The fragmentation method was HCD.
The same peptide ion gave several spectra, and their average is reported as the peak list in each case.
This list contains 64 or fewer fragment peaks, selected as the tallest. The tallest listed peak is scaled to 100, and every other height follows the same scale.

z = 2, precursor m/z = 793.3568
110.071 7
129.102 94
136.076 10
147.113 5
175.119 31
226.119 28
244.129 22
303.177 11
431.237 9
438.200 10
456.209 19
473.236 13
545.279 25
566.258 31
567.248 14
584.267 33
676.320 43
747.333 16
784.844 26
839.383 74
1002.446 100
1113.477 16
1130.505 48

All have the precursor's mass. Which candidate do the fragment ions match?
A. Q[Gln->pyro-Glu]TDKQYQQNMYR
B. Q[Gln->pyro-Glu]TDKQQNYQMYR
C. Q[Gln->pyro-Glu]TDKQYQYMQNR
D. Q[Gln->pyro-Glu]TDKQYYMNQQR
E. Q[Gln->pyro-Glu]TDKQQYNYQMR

(D)
Matching b and y ions: 8 for A, 5 for B, 8 for C, 11 for D and 6 for E.

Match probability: 0.99
Annotated peaks:
m/z 175.12: y1
m/z 303.18: y2
m/z 431.24: y3
m/z 545.28: y4
m/z 676.32: y5
m/z 839.38: y6
m/z 1002.45: y7
m/z 1130.51: y8
m/z 456.21: b4
m/z 584.27: b5
m/z 747.33: b6
m/z 1113.48: y8-NH3
m/z 438.20: b4-H2O
m/z 566.26: b5-H2O
m/z 784.84: precursor-NH3++
m/z 244.13: internal DK
m/z 473.24: internal TDKQ
m/z 136.08: imm. Y